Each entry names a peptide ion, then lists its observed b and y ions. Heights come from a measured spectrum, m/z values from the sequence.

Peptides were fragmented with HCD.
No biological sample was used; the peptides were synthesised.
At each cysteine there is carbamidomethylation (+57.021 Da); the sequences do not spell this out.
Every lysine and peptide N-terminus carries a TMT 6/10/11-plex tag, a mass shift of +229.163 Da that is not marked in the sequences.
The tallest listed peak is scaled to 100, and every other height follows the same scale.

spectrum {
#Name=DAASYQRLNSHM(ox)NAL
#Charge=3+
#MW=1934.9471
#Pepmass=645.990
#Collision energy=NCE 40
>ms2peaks
[668.35,100] b10(2+) | [624.83,45] b9(2+) | [736.88,35] b11(2+) | [737.37,32] b5 | [574.30,21] b4 |
[511.27,17] b7(2+) | [345.20,12] b1 | [487.27,12] b3 | [416.23,8] b2 | [203.14,5] y2 |
[567.81,5] b8(2+) | [132.10,4] y1 | [865.43,3] b6 | [810.39,1] b12(2+) | [1335.69,1] b10
}

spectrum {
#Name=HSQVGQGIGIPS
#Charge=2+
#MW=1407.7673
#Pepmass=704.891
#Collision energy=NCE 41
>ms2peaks
[203.10,100] y2 | [582.32,71] b3 | [923.49,64] b7 | [462.25,56] b7(2+) | [681.39,44] b4 |
[738.41,39] b5 | [1093.60,32] b9 | [866.47,28] b6 | [367.23,27] b1 | [433.74,26] b6(2+) |
[454.26,20] b2 | [1036.57,16] b8 | [547.30,2] b9(2+) | [1206.68,2] b10 | [316.19,1] y3
}

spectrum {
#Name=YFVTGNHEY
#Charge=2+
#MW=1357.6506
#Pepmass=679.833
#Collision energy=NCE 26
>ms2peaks
[589.30,100] b8(2+) | [911.48,56] b6 | [524.77,46] b7(2+) | [448.18,12] y3 | [639.37,10] b3 |
[797.44,9] b5 | [1048.54,8] b7 | [740.42,7] b4 | [540.30,5] b2 | [393.23,4] b1 |
[720.29,4] y6 | [311.12,2] y2 | [619.25,2] y5 | [966.43,2] y8 | [182.08,1] y1 |
[562.23,1] y4 | [819.36,1] y7
}

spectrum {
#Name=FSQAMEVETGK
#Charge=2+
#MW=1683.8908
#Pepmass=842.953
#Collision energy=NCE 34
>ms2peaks
[376.28,100] y1 | [663.39,83] y4 | [534.34,72] y3 | [923.45,55] b6 | [377.24,46] b1 |
[592.33,43] b3 | [794.41,42] b5 | [464.27,40] b2 | [433.30,36] y2 | [762.46,30] y5 |
[1022.54,25] y7 | [891.50,24] y6 | [1151.56,19] b8 | [1093.58,14] y8 | [1308.67,13] y10
}

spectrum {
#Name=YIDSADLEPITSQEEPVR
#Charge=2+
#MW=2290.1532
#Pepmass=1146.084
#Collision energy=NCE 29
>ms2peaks
[1155.60,100] y10 | [621.34,95] b3 | [1136.57,87] b8 | [894.44,80] b6 | [1397.73,72] y12 |
[1670.82,56] y15 | [393.23,45] b1 | [371.24,33] y3 | [506.32,27] b2 | [1007.52,26] b7 |
[1284.64,26] y11 | [1785.85,23] y16 | [500.28,22] y4 | [1512.75,21] y13 | [779.41,16] b5 |
[1898.93,16] y17 | [708.38,15] b4 | [175.12,12] y1 | [844.42,12] y7 | [945.46,12] y8 |
[1583.79,12] y14 | [1346.70,10] b10 | [1920.93,10] b15 | [1791.89,7] b14 | [757.38,5] y6 |
[1233.62,5] b9 | [1447.75,5] b11 | [629.33,3] y5 | [893.43,3] y16(2+) | [1662.84,1] b13
}

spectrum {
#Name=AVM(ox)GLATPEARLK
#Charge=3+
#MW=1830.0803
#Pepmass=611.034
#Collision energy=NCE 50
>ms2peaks
[301.21,100] b1 | [376.28,53] y1 | [400.28,49] b2 | [471.80,49] y6(2+) | [489.36,42] y2 |
[358.75,41] y4(2+) | [942.59,20] y6 | [604.33,17] b4 | [716.50,16] y4 | [1114.68,7] y8 |
[522.32,6] y7(2+) | [547.31,5] b3 | [1043.64,5] y7 | [557.84,4] y8(2+) | [614.38,4] y9(2+) |
[642.90,4] y10(2+) | [1284.78,4] y10 | [845.54,3] y5 | [323.23,2] y3(2+) | [645.46,2] y3 |
[717.42,2] b5 | [1227.76,2] y9
}

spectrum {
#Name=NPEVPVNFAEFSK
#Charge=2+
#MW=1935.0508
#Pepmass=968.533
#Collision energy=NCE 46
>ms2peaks
[344.21,100] b1 | [570.31,74] b3 | [441.27,20] b2 | [376.28,17] y1 | [463.31,17] y2 |
[669.38,14] b4 | [610.38,12] y3 | [739.42,6] y4 | [810.46,5] y5 | [957.52,2] y6 |
[1071.57,2] y7 | [766.43,1] b5 | [979.54,1] b7 | [1267.69,1] y9
}

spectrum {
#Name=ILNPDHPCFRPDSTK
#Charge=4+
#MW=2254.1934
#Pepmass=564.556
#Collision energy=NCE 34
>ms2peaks
[668.85,100] y9(2+) | [782.46,34] b5 | [570.38,24] b3 | [460.26,16] b6(2+) | [446.23,12] y9(3+) |
[620.32,11] y8(2+) | [737.38,11] y10(2+) | [564.36,10] y3 | [491.92,9] y10(3+) | [456.34,7] b2 |
[343.25,6] b1 | [540.31,4] y7(2+) | [562.61,4] y12(3+) | [776.44,4] y5 | [376.28,3] y1 |
[477.32,2] y2 | [843.42,2] y12(2+) | [919.52,2] b6 | [493.93,1] b10(3+) | [794.89,1] y11(2+)
}

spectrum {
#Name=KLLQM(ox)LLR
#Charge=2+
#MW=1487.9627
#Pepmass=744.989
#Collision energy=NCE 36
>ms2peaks
[175.12,100] y1 | [587.43,40] b1 | [471.33,37] b4(2+) | [941.65,25] b4 | [813.60,24] b3 |
[601.39,22] b6(2+) | [544.85,20] b5(2+) | [700.51,17] b2 | [401.29,16] y3 | [657.93,13] b7(2+) |
[1314.86,12] b7 | [288.20,9] y2 | [902.55,7] y7 | [1201.77,7] b6 | [789.47,4] y6 |
[1088.69,4] b5 | [676.38,2] y5
}

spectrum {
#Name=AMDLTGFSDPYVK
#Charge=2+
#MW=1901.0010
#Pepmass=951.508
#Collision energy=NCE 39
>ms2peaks
[735.46,100] y4 | [547.27,75] b3 | [376.28,45] y1 | [1167.56,38] b9 | [301.21,22] b1 |
[475.34,20] y2 | [660.36,17] b4 | [818.43,14] b6 | [761.41,13] b5 | [432.25,11] b2 |
[965.50,7] b7 | [638.41,5] y3 | [1052.53,4] b8 | [1141.61,4] y8 | [850.49,3] y5 |
[1242.66,3] y9 | [1355.74,3] y10 | [1427.67,2] b11 | [1084.59,1] y7 | [1264.61,1] b10 |
[1526.74,1] b12
}

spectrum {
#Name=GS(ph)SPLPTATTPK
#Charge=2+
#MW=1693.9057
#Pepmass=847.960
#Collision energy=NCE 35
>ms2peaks
[473.33,100] y2 | [944.56,32] y7 | [376.28,19] y1 | [287.19,15] b1 | [574.38,14] y3 |
[675.42,12] y4 | [751.36,11] b5 | [746.46,8] y5 | [1154.70,8] y9 | [454.19,5] b2 |
[541.22,3] b3 | [1241.73,3] y10 | [472.78,1] y7(2+)
}

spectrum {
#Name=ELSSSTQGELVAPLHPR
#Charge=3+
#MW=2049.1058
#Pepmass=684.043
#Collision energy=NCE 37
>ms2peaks
[619.37,100] y5 | [690.40,97] y6 | [789.47,72] y7 | [733.39,42] b5 | [1148.56,40] b9 |
[272.17,39] y2 | [646.36,39] b4 | [902.56,35] y8 | [175.12,30] y1 | [559.33,29] b3 |
[1088.62,29] y10 | [472.30,28] b2 | [834.44,27] b6 | [409.23,22] y3 | [962.50,21] b7 |
[310.19,19] y5(2+) | [1019.52,18] b8 | [359.21,16] b1 | [522.31,11] y4 | [1031.60,9] y9 |
[1261.65,8] b10 | [345.71,7] y6(2+) | [846.46,3] y16(2+) | [1216.68,3] y11 | [205.12,2] y3(2+) |
[1431.75,2] b12 | [516.30,1] y9(2+)
}

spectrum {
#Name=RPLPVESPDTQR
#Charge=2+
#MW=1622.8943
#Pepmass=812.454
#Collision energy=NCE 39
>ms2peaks
[404.23,100] y3 | [1238.64,72] y11 | [386.27,62] b1 | [1220.68,47] b9 | [175.12,37] y1 |
[703.34,27] y6 | [610.85,23] b9(2+) | [921.57,21] b6 | [1028.50,17] y9 | [1449.79,10] b11 |
[461.29,7] b6(2+) | [616.30,7] y5 | [1008.60,7] b7 | [303.18,6] y2 | [504.81,6] b7(2+) |
[596.41,6] b3 | [725.40,6] b11(2+) | [661.37,5] b10(2+) | [792.53,4] b5 | [832.38,4] y7 |
[1321.73,3] b10 | [1141.58,2] y10 | [519.25,1] y4 | [931.45,1] y8
}

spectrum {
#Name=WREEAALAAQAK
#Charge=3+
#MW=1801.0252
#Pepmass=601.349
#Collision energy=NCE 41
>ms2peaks
[447.31,100] y2 | [376.28,74] y1 | [486.76,70] b6(2+) | [543.30,67] b7(2+) | [415.72,50] b4(2+) |
[578.82,47] b8(2+) | [646.41,45] y4 | [575.37,41] y3 | [972.51,40] b6 | [717.45,32] y5 |
[451.24,29] b5(2+) | [901.47,20] b5 | [614.34,18] b9(2+) | [1085.59,16] b7 | [1156.63,16] b8 |
[678.37,10] b10(2+) | [286.68,9] b2(2+) | [351.20,9] b3(2+) | [1227.67,8] b9 | [701.39,5] b3 |
[224.16,3] y2(2+) | [572.35,3] b2
}